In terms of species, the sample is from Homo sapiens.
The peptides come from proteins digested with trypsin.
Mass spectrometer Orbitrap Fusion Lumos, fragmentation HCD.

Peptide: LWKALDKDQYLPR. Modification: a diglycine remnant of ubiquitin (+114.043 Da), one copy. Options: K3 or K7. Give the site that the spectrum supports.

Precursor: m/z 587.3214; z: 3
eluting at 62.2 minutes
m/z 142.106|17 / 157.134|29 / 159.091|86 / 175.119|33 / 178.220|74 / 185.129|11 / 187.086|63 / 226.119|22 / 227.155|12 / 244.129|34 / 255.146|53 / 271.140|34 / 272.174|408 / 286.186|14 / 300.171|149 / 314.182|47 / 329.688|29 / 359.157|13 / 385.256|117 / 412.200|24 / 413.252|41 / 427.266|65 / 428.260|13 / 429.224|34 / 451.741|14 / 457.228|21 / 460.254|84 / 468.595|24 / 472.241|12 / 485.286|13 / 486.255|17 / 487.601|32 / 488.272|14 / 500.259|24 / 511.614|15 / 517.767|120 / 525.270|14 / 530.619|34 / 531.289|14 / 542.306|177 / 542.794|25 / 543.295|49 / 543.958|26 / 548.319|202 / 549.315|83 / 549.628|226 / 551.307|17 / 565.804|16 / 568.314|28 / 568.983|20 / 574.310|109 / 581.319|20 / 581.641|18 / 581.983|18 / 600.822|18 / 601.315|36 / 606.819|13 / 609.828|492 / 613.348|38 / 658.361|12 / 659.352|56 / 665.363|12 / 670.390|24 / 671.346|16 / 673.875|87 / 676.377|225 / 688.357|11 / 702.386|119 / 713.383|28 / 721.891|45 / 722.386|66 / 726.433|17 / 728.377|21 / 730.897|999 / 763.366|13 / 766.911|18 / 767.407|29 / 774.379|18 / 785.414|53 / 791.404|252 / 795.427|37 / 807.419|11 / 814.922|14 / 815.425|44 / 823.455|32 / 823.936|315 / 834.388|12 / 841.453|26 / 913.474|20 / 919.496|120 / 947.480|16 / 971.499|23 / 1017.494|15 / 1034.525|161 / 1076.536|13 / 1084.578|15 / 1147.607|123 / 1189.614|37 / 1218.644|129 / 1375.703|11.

It is on K3, making the peptide LWK(gg)ALDKDQYLPR. b3 at 542.306, y10^2 at 609.828 and y8 at 1034.525 will fit K3 but will not fit K7.

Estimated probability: 0.99
Fragment matches:
y11^2: 730.897
y10^2: 609.828
y2: 272.174
y12^2: 823.936
y6: 791.404
y12^3: 549.628
y5: 676.377
y4: 548.319
b3: 542.306
y8: 1034.525
b2: 300.171
y10: 1218.644
y9: 1147.607
y8^2: 517.767
y7: 919.496
y3: 385.256
y9^2: 574.310
W immonium: 159.091
y7^2: 460.254
y11-17^2: 722.386
int(K(gg)AL): 427.266
y5-17: 659.352
y2-17: 255.146
int(K(gg)A): 314.182
y11-18^2: 721.891
y12-17^2: 815.425
b4: 613.348
y10-17^2: 601.315
int(WK(gg)): 429.224
int(DK): 244.129
y1: 175.119
y11^3: 487.601
int(AL-28): 157.134
b6: 841.453
b8^2: 542.794
int(WK(gg)A): 500.259
prec-18^3: 581.319
prec-17^3: 581.641
y6-17: 774.379
y10-18^2: 600.822
b5: 726.433
b8: 1084.578
y8-17: 1017.494
y4-17: 531.289
y7-17^2: 451.741
int(K(gg)A-28): 286.186
int(DKD): 359.157
b9^2: 606.819
int(LDKD): 472.241
int(AL): 185.129
b10: 1375.703
b10^2: 688.357